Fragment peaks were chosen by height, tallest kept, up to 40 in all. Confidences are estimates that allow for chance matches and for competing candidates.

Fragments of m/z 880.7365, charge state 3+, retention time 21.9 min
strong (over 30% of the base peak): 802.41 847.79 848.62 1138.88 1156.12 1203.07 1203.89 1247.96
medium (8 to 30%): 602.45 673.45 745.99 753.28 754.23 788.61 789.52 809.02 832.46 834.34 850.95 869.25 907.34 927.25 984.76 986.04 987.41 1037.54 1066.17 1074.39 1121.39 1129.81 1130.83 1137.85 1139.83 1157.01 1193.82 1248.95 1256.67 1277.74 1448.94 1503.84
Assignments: no ion series assigned
Peptide: unidentified
Neutral mass: 2639.188 Da

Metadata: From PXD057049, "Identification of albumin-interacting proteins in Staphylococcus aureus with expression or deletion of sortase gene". The sample is from Staphylococcus aureus. Sample conditions: genotype: srtA deletion; treatment: albumin bait; extract: albumin pull-down. The proteins underwent trypsin digestion. Run on LTQ Orbitrap Elite, fragmented with CID. Fragment tolerance: 0.5 m/z.